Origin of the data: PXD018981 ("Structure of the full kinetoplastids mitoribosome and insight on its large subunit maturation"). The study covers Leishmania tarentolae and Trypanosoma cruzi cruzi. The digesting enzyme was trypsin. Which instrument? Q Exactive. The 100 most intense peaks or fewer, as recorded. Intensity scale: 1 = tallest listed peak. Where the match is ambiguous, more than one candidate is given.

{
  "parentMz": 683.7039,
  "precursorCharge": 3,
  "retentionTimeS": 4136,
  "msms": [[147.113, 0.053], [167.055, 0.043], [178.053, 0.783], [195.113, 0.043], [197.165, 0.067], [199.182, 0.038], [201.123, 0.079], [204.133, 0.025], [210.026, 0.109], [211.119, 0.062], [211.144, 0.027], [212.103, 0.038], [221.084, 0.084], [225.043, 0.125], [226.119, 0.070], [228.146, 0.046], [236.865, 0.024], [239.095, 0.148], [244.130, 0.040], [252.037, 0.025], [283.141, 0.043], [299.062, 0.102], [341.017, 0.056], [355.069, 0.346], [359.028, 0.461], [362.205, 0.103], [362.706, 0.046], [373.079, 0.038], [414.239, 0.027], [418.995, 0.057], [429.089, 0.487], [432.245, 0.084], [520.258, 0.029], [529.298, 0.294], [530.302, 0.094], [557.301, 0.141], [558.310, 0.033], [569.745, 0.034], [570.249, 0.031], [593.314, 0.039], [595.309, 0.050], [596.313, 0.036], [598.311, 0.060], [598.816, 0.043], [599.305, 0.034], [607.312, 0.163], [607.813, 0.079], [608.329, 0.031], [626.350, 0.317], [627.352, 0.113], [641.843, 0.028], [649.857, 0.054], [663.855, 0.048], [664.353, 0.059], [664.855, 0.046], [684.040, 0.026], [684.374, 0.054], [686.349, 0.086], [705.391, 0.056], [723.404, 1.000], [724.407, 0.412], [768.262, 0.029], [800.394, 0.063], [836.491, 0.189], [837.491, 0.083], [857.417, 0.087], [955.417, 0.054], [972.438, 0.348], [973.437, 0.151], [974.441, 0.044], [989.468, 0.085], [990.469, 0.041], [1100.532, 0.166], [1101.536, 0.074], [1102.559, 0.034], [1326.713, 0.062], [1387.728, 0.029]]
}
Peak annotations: 147.113 (y1+), 432.245 (y4+), 529.298 (y5+), 626.350 (y6+), 723.404 (y7+), 362.205 (y7++), 836.491 (y8+), 228.146 (b2+), 557.301 (b5+), 686.349 (b6+), 800.394 (b7+), 857.417 (b8+), 972.438 (b9+), 1100.532 (b10+), 607.312 (b11++), 1326.713 (b12+), 663.855 (b12++), 414.239 (y4-H2O+), 705.391 (y7-H2O+), 211.119 (b2-NH3+), 955.417 (b9-NH3+), 598.311 (b11-H2O++), 195.113 (int PP), 211.144 (int LP), 244.130 (int DK), 362.706 (y7++ isotope), 530.302 (y5+ isotope), 598.816 (b11-H2O++ isotope), 607.813 (b11++ isotope), 627.352 (y6+ isotope), 664.353 (b12++ isotope), 664.855 (b12++ 2nd isotope), 724.407 (y7+ isotope), 837.491 (y8+ isotope), 973.437 (b9+ isotope), 974.441 (b9+ 2nd isotope), 1101.536 (b10+ isotope)
Potential peptides:
#1 ARLTDENGDKILPPPPSTK [99%]
Modifications: none
Calculated monoisotopic mass: 2048.0902 Da
Share of listed intensity explained: 55%
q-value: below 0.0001
Source protein: Phosphatidylethanolamine-binding protein (LtaPh_3218800, A0A640KQW7)
Protein positions: 231-249
Taxon: Leishmania tarentolae